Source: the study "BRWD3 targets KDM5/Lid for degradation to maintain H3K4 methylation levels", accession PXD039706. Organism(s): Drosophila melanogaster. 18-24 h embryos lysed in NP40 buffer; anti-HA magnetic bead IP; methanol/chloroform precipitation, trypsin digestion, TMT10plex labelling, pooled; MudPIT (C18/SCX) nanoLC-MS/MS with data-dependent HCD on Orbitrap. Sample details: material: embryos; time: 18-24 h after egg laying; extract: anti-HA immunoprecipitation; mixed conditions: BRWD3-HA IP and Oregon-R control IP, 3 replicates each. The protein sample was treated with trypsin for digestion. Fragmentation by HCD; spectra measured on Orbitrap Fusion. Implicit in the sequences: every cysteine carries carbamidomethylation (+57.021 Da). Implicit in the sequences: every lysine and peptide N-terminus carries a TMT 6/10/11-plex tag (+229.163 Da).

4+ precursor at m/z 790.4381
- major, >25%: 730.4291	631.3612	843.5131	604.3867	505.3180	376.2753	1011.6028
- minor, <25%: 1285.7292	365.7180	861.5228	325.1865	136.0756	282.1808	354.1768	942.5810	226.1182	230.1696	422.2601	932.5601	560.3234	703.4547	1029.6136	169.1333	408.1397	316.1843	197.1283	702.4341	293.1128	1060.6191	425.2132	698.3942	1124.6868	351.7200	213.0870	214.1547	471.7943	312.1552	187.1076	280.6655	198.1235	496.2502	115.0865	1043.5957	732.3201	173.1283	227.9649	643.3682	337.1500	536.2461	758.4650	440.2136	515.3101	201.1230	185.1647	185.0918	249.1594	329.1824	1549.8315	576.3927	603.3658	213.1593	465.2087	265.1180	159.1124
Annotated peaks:
* 376.2753 = y1 +K
* 505.3180 = y2 +E
* 604.3867 = y3 +V
* 703.4547 = y4 +V
* 861.5228 = y6 +AS
* 932.5601 = y7 +A
* 1060.6191 = y8 +Q
* 1285.7292 = y10 +PQ
* 643.3682 = y10++
* 560.3234 = b3 +TTQ
* 631.3612 = b4 +A
* 730.4291 = b5 +V
* 843.5131 = b6 +I
* 942.5810 = b7 +V
* 1029.6136 = b8 +S
* 1549.8315 = b12
* 422.2601 = y6-H2O++
* 1043.5957 = y8-NH3
* 698.3942 = y11-H2O++
* 1011.6028 = b8-H2O
* 1124.6868 = b9-H2O
* 603.3658 = a4
* 702.4341 = a5
* 159.1124 = internal VS-CO
* 169.1333 = internal PV-CO
* 173.1283 = internal SI-CO
* 185.0918 = internal DP-CO
* 185.1647 = internal VI-CO
* 187.1076 = internal VS
* 197.1283 = internal PV
* 198.1235 = internal QP-CO
* 201.1230 = internal SI
* 213.0870 = internal DP
* 213.1593 = internal VI
* 226.1182 = internal QP
* 265.1180 = internal YE-CO
* 293.1128 = internal YE
* 312.1552 = internal DPV
* 325.1865 = internal PVQ
* 329.1824 = internal AASV
* 354.1768 = internal QPQ
* 408.1397 = internal YED
* 425.2132 = internal PQQA
* 440.2136 = internal DPVQ
* 496.2502 = internal PQQAA
* 136.0756 = imm. Y
* 230.1696 = tag ion
Top hit: TTQAVIVSIYEDPVQPQQAASVVEK
P(correct): 0.99
PTMs: only the fixed ones | Molecular formula: C135[13C]8H234N32[15N]2O45 | Calculated monoisotopic mass: 3157.7276 Da | Precursor error: -1.4 ppm | Intensity explained: 87% | Bond coverage: 15 of 24 | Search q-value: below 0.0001 | Order taken from the database: T1-Q3, I9-D12, P13-Q15, P16-Q17, A20-S21